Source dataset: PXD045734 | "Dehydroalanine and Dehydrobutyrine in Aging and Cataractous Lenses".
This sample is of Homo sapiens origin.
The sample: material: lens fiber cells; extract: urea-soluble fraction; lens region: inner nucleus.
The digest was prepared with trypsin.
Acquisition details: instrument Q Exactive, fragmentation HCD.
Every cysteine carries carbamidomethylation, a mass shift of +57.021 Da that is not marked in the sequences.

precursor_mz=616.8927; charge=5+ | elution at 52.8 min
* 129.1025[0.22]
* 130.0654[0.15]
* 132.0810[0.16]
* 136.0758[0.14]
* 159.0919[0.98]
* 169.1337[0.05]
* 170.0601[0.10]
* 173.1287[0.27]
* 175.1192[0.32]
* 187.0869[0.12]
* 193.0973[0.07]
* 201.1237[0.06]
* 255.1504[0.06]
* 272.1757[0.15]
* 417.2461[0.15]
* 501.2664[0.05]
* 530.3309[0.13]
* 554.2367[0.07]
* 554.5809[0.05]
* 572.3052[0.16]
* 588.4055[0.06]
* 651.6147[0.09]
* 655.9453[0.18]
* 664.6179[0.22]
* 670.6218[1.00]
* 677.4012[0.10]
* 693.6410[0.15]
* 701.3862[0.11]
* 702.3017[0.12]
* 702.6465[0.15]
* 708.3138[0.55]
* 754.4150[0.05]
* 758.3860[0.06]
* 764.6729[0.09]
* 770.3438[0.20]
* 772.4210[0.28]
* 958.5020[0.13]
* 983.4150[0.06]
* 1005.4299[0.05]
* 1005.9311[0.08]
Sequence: SLKVESGAWIGYEHTSFCGQQFILER with a calcium ion in place of two protons (+37.947 Da); the site is not settled
Probability: 40%
Observed mass: 3079.427 Da
Peak labels:
136.0758: immonium Y
159.0919: immonium W
173.1287: a2
175.1192: y1
201.1237: b2
417.2461: y3
530.3309: y4
651.6147: y15^3
670.6218: y16^3
677.4012: y5
701.3862: b7
708.3138: y17^3
754.4150: b8-H2O
770.3438: y18^3
772.4210: b8
958.5020: b9
1005.4299: y16^2
1005.9311: y16^2+i